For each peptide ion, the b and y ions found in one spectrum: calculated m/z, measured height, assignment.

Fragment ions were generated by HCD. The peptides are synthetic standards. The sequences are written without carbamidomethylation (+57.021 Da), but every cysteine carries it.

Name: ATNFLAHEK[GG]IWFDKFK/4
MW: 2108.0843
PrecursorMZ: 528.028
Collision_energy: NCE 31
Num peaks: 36
147.113 170 y1
173.092 609 b2
211.642 10 y3²⁺
287.135 50 b3
294.181 190 y2
342.689 50 y5²⁺
422.276 220 y3
434.203 30 b4
435.729 210 y6²⁺
492.271 70 y7²⁺
497.930 80 y10³⁺
521.609 260 y11³⁺
537.303 300 y4
547.287 20 b5
559.303 230 y12³⁺
563.279 20 b13³⁺
608.326 509 y13³⁺
613.340 110 y8²⁺
618.325 30 b6
620.328 40 b10²⁺
646.340 360 y14³⁺
677.861 130 y9²⁺
680.023 190 y15³⁺
684.372 629 y5
746.391 430 y10²⁺
781.909 979 y11²⁺
786.902 100 b12²⁺
838.451 999 y12²⁺
844.415 80 b13²⁺
870.451 589 y6
908.462 20 b14²⁺
911.986 539 y13²⁺
969.007 40 y14²⁺
983.535 110 y7
1225.673 40 y8
1354.715 40 y9

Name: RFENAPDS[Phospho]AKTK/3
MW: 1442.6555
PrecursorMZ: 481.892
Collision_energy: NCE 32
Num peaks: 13
147.113 60 y1
248.160 60 y2
274.135 20 b4²⁺
304.177 80 b2
309.653 10 b5²⁺
376.255 40 y3
413.689 160 y7²⁺
433.219 260 b3
447.293 40 y4
547.262 999 b4
614.291 40 y5
618.299 400 b5
826.371 110 y7

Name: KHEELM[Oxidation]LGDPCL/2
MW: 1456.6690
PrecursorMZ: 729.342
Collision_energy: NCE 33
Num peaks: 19
132.102 40 y1
266.161 100 b2
292.133 460 y2
389.185 999 y3
392.687 40 b6²⁺
395.204 70 b3
449.229 20 b7²⁺
477.739 20 b8²⁺
504.212 40 y4
524.246 60 b4
535.253 140 b9²⁺
583.779 30 b10²⁺
637.330 110 b5
663.794 20 b11²⁺
674.318 20 y6
784.366 90 b6
897.450 60 b7
954.471 40 b8
1069.498 290 b9

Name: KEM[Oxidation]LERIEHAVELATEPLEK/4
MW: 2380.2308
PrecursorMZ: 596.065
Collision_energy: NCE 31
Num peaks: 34
147.113 70 y1
243.650 40 y4²⁺
258.145 60 b2
276.155 90 y2
358.695 40 y6²⁺
389.239 20 y3
394.213 30 y7²⁺
394.869 170 b9³⁺
418.548 210 b10³⁺
450.755 10 y8²⁺
451.571 130 b11³⁺
486.292 699 y4
494.585 679 b12³⁺
515.277 20 y9²⁺
523.271 80 b8²⁺
532.280 200 b13³⁺
555.959 50 b14³⁺
589.642 30 b15³⁺
591.800 529 b9²⁺
615.335 150 y5
627.319 769 b10²⁺
668.859 30 y12²⁺
676.853 330 b11²⁺
716.383 569 y6
741.375 999 b12²⁺
787.420 549 y7
789.922 10 y14²⁺
797.917 210 b13²⁺
833.435 100 b14²⁺
883.959 30 b15²⁺
900.504 210 y8
948.480 10 b16²⁺
1029.546 190 y9
1045.535 20 b8

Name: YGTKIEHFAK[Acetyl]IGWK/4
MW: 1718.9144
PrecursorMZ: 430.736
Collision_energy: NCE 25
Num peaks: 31
147.113 250 y1
195.610 40 y3²⁺
221.092 40 b2
252.152 30 y4²⁺
322.140 10 b3
333.192 150 y2
337.205 30 y5²⁺
390.214 949 y3
406.549 130 b10³⁺
415.214 150 b7²⁺
446.258 60 y7²⁺
466.935 40 y11³⁺
488.748 150 b8²⁺
500.617 110 y12³⁺
503.298 440 y4
514.787 40 y8²⁺
519.624 999 y13³⁺
524.267 410 b9²⁺
525.277 70 b13³⁺
579.309 40 y9²⁺
609.319 629 b10²⁺
635.851 130 y10²⁺
673.403 120 y5
692.361 20 b6
694.372 20 b12²⁺
699.898 90 y11²⁺
744.440 100 y6
829.420 90 b7
891.509 60 y7
976.489 10 b8
1047.526 70 b9

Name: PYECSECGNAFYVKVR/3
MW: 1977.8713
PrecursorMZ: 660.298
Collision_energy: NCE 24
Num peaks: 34
175.119 130 y1
251.179 20 y4²⁺
261.123 490 b2
274.187 140 y2
332.711 150 y5²⁺
390.166 310 b3
402.282 230 y3
406.245 260 y6²⁺
441.763 130 y7²⁺
498.785 60 y8²⁺
501.351 310 y4
527.296 90 y9²⁺
550.197 170 b4
607.311 220 y10²⁺
637.229 80 b5
664.414 709 y5
671.832 110 y11²⁺
715.348 290 y12²⁺
766.271 170 b6
795.364 509 y13²⁺
811.482 440 y6
859.885 999 y14²⁺
882.520 140 y7
902.887 20 b15²⁺
926.302 60 b7
941.417 490 y15²⁺
983.323 60 b8
996.562 40 y8
1053.584 60 y9
1097.366 100 b9
1168.403 140 b10
1213.615 40 y10
1315.472 40 b11
1342.657 10 y11

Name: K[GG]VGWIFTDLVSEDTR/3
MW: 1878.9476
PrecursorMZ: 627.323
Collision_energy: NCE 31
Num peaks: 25
175.119 40 y1
276.167 320 y2
304.138 20 y5²⁺
342.214 60 b2
353.672 20 y6²⁺
391.194 70 y3
399.235 20 b3
423.237 30 b6²⁺
473.761 30 b7²⁺
518.251 10 y9²⁺
520.236 140 y4
531.274 80 b8²⁺
585.314 110 b4
587.816 30 b9²⁺
607.268 999 y5
698.398 370 b5
706.337 559 y6
819.421 130 y7
845.467 120 b6
934.448 140 y8
946.515 20 b7
1035.495 120 y9
1061.542 230 b8
1174.625 90 b9
1182.564 20 y10

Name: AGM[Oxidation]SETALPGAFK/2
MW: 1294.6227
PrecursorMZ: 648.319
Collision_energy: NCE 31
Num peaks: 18
129.066 20 b2
147.113 130 y1
276.101 160 b3
294.181 120 y2
363.133 50 b4
365.218 30 y3
422.240 50 y4
492.176 40 b5
519.293 999 y5
584.289 30 y11²⁺
593.224 20 b6
632.377 180 y6
664.261 40 b7
703.414 190 y7
777.345 30 b8
804.461 400 y8
933.504 130 y9
1020.536 270 y10

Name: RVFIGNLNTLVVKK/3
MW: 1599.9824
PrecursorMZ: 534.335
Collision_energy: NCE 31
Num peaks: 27
147.113 210 y1
256.177 40 b2
275.208 210 y2
287.179 40 b5²⁺
293.718 30 y5²⁺
344.200 70 b6²⁺
344.242 30 y6²⁺
374.276 160 y3
400.742 110 b7²⁺
401.263 90 y7²⁺
403.245 290 b3
457.805 60 y8²⁺
473.345 300 y4
508.288 150 b9²⁺
514.827 20 y9²⁺
543.338 20 y10²⁺
564.830 20 b10²⁺
573.351 360 b5
586.429 230 y5
673.414 20 y12²⁺
687.394 999 b6
727.946 20 b13²⁺
800.478 240 b7
801.519 420 y7
914.521 80 b8
1015.568 50 b9
1128.652 20 b10

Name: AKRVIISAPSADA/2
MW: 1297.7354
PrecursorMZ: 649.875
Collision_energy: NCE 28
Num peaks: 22
205.082 140 y2
276.119 50 y3
356.240 30 b3
363.151 20 y4
420.277 80 b8²⁺
455.309 30 b4
460.204 949 y5
468.803 150 b9²⁺
512.319 220 b10²⁺
531.241 120 y6
547.838 330 b11²⁺
568.393 140 b5
605.351 859 b12²⁺
614.356 50 y12²⁺
618.273 70 y7
681.477 300 b6
731.357 40 y8
768.509 110 b7
839.546 999 b8
1023.631 60 b10
1094.668 100 b11
1099.611 20 y11

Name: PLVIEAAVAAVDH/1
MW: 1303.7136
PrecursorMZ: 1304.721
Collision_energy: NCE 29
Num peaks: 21
156.077 80 y1
211.144 60 b2
271.104 100 y2
310.213 230 b3
370.172 50 y3
423.297 200 b4
441.209 110 y4
512.246 410 y5
552.339 250 b5
611.315 250 y6
623.376 420 b6
682.352 220 y7
694.413 999 b7
753.389 150 y8
793.482 719 b8
864.519 669 b9
882.432 110 y9
935.556 659 b10
995.516 60 y10
1034.625 240 b11
1149.651 190 b12

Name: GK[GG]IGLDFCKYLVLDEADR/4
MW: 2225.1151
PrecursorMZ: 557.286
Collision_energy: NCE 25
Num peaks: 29
175.119 60 y1
290.146 60 y2
300.167 60 b2
303.130 70 y5²⁺
349.695 20 b6²⁺
359.672 160 y6²⁺
361.183 250 y3
413.251 70 b3
470.272 40 b4
490.226 380 y4
567.292 30 b9²⁺
583.356 70 b5
605.253 999 y5
611.327 10 y10²⁺
648.824 310 b10²⁺
698.383 140 b6
705.366 849 b11²⁺
718.337 490 y6
754.900 919 b12²⁺
764.877 40 y12²⁺
811.442 100 b13²⁺
817.405 40 y7
822.390 40 y13²⁺
845.452 20 b7
868.956 50 b14²⁺
933.477 10 b15²⁺
1005.482 20 b8
1133.577 20 b9
1296.641 10 b10

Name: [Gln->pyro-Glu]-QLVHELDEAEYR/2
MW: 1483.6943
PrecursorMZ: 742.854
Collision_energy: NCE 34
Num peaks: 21
175.119 210 y1
225.123 20 b2
324.192 10 b3
338.182 480 y2
461.251 619 b4
467.225 60 y3
538.262 230 y4
581.262 889 y9²⁺
590.293 460 b5
630.796 80 y10²⁺
667.305 440 y5
703.377 110 b6
782.332 420 y6
818.404 140 b7
895.416 849 y7
947.447 80 b8
1018.484 70 b9
1024.458 999 y8
1147.527 90 b10
1161.517 260 y9
1310.590 10 b11